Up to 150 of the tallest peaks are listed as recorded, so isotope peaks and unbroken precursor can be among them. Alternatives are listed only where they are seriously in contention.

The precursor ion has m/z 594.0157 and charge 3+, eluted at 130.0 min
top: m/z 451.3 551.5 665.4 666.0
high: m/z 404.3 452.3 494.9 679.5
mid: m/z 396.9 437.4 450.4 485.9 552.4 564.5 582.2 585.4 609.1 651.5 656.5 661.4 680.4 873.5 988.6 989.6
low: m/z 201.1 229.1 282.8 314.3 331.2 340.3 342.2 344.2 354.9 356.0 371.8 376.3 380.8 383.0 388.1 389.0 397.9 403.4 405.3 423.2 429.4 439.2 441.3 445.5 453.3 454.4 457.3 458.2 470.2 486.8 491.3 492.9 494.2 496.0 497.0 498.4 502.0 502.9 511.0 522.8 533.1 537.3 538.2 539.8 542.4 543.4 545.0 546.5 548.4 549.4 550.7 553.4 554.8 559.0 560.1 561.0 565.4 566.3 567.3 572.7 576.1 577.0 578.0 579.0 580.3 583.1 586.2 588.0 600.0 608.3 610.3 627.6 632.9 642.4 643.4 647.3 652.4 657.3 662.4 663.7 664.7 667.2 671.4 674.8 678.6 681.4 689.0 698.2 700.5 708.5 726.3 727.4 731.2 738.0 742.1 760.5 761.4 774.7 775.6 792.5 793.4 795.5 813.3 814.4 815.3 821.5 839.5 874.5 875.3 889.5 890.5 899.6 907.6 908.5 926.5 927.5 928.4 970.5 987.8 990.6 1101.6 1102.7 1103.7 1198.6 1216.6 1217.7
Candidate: [+304.2071]-VSGPDLDLN[+0.9840]LK[+304.2071]
Match confidence: 0.99
Could also be: none in contention
Modified residues: a TMTpro tag on the N-terminus, deamidation on N9 and a TMTpro tag on K11
Theoretical neutral mass: 1779.0275 Da
Precursor error: -1.3 ppm
Cleavages seen: 7 of 10
Neutral mass: 1779.025 Da
Residues the ladder does not order: S2-D5
Fragment ions: 451.3 is y(1), 665.4 is b(10)^2+, 551.5 is b(8)^2+, 679.5 is y(3), 452.3 is y(1) M+1, 494.9 is b(7)^2+, 404.3 is b(1), 609.1 is b(9)^2+, 988.6 is b(7), 680.4 is y(3) M+1, 396.9 is y(4)^2+, 564.5 is y(2), 437.4 is b(6)^2+, 873.5 is b(6), 656.5 is b(10)-H2O^2+, 661.4 is y(3)-H2O, 989.6 is b(7) M+1, 485.9 is b(7)-H2O^2+, 542.4 is b(8)-H2O^2+, 454.4 is y(5)^2+, 1216.6 is b(9), 405.3 is b(1) M+1, 1101.6 is b(8), 760.5 is b(5), 874.5 is b(6) M+1, 565.4 is y(2) M+1, 662.4 is y(3)-H2O M+1, 1102.7 is b(8) M+1, 761.4 is b(5) M+1, 1217.7 is b(9) M+1

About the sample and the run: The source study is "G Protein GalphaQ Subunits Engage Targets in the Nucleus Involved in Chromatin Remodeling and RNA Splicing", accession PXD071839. The analysed material came from Homo sapiens. Digested with trypsin. Fragmentation was carried out by CID, with Orbitrap Fusion as the instrument. Fragments were measured at unit resolution, so match them within 0.5 m/z.